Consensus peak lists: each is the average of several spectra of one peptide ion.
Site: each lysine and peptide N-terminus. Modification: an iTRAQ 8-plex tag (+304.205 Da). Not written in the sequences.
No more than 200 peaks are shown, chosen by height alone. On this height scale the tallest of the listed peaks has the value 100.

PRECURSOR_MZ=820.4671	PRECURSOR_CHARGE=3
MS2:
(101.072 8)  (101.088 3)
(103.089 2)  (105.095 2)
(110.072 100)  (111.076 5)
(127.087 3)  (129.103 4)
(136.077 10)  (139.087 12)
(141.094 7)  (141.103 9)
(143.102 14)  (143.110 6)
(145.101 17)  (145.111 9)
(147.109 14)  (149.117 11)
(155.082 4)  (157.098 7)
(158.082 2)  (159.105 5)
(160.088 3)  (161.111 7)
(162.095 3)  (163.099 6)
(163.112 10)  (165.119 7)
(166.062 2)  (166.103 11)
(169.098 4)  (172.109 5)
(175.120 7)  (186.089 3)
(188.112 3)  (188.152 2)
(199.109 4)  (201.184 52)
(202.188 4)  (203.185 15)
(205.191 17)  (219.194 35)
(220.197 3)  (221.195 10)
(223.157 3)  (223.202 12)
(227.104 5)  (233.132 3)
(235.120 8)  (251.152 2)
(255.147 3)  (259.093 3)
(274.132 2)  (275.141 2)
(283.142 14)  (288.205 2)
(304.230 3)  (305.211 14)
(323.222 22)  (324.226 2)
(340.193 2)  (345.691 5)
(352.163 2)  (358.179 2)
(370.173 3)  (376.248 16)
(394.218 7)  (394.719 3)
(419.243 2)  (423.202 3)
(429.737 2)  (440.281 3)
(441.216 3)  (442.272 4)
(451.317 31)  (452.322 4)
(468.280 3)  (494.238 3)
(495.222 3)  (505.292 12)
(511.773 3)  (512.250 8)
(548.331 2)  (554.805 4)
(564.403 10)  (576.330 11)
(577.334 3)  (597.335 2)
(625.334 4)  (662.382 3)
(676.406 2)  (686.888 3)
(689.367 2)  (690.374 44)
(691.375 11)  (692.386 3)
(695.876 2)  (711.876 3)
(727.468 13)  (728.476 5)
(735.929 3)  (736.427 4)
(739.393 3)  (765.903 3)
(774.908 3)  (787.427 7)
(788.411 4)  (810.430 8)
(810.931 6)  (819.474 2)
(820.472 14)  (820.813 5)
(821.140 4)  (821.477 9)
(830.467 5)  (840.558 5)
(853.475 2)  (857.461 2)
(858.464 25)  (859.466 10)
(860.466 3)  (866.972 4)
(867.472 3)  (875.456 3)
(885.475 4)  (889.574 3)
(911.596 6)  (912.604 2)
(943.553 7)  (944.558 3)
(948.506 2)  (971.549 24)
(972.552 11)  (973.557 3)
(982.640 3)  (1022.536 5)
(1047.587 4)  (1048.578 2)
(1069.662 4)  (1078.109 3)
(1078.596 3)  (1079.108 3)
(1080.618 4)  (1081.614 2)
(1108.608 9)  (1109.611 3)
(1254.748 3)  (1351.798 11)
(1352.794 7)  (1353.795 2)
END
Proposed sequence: AEANPALHPGQSAAIYLK - confident, 99%
Chemical formula: C97[13C]14H179N29[15N]2O31 | Bonds covered: 16 of 17 | Protein: Phenylalanine--tRNA ligase beta subunit (pheT, P07395) | Location: 638-655 | Organism: Escherichia coli
Peak assignments: 101.072 -> Imm-Q, 110.072 -> Imm-H, 111.076 -> Imm-H 13C, 127.087 -> internal-PG-CO, 136.077 -> Imm-Y, 141.103 -> internal-PA-CO, 155.082 -> internal-PG, 169.098 -> internal-PA, 186.089 -> internal-AN, 223.157 -> internal-LH-CO, 235.120 -> internal-HP, 251.152 -> internal-LH, 283.142 -> internal-ANP, 305.211 -> tag ion, 358.179 -> internal-QSAA, 370.173 -> internal-PGQS, 376.248 -> b1, 419.243 -> internal-PALH, 441.216 -> internal-PGQSA, 451.317 -> y1, 452.322 -> y1 13C, 505.292 -> b2, 512.250 -> internal-PGQSAA, 548.331 -> a3, 554.805 -> b8(2+), 564.403 -> y2, 576.330 -> b3, 577.334 -> b3 13C, 662.382 -> a4, 676.406 -> y10(2+), 690.374 -> b4, 691.375 -> b4 13C, 692.386 -> b4 13C2, 695.876 -> b11(2+), 727.468 -> y3, 728.476 -> y3 13C, 735.929 -> y11-H2O(2+), 736.427 -> y11-NH3(2+), 739.393 -> b12(2+), 765.903 -> b13-H2O(2+), 774.908 -> b13(2+), 787.427 -> b5, 810.430 -> b14(2+), 810.931 -> b14(2+) 13C, 820.472 -> prec(3+), 820.813 -> prec(3+) 13C, 821.140 -> prec(3+) 13C2, 821.477 -> prec(3+) 13C3, 830.467 -> a6, 840.558 -> y4, 858.464 -> b6, 859.466 -> b6 13C, 860.466 -> b6 13C2, 866.972 -> b15(2+), 867.472 -> b15(2+) 13C, 911.596 -> y5, 912.604 -> y5 13C, 943.553 -> a7, 944.558 -> a7 13C, 948.506 -> b16(2+), 971.549 -> b7, 972.552 -> b7 13C, 973.557 -> b7 13C2, 982.640 -> y6, 1069.662 -> y7, 1080.618 -> a8, 1081.614 -> a8 13C, 1108.608 -> b8, 1109.611 -> b8 13C, 1254.748 -> y9, 1351.798 -> y10, 1352.794 -> y10 13C, 1353.795 -> y10 13C2

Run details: The sample was taken from Escherichia coli. How were the ions fragmented? By HCD.